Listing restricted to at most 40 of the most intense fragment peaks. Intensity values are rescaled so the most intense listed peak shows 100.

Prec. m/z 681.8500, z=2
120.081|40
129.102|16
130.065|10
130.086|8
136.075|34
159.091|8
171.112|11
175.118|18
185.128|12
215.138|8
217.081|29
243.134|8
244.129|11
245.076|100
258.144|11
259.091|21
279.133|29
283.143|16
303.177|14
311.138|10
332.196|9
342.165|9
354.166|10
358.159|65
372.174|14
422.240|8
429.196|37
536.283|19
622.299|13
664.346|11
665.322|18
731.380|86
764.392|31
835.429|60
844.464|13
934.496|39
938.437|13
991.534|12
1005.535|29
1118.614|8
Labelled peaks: 422.240 y3 +FQK, 536.283 y4 +N, 665.322 y5 +E, 764.392 y6 +V, 835.429 y7 +A, 934.496 y8 +V, 1005.535 y9 +A, 1118.614 y10 +L, 245.076 b2 +DE, 358.159 b3 +L, 429.196 b4 +A, 129.102 y1-H2O, 130.086 y1-NH3, 258.144 y2-NH3, 217.081 a2, 171.112 internal AV, 185.128 internal LA, 215.138 internal EL-CO, 243.134 internal EL, 120.081 imm. F
Proposed peptide: DELAVAVENFQK
Estimated confidence: 0.99
Mods: none; Elemental formula: C60H95N15O21; Calculated monoisotopic mass: 1361.6827 Da; Precursor mass error: +2.0 ppm; Share of listed intensity explained: 60%; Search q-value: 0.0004; Termini: one end was not made by the enzyme; Stretches of unproven order: D1-E2, F10-K12

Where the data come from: This one is from Actinia fragacea. Experimental condition: material: nematocysts; extract: SDT buffer protein extract, trypsin digest. Digested with trypsin. For these measurements the instrument was Q Exactive HF.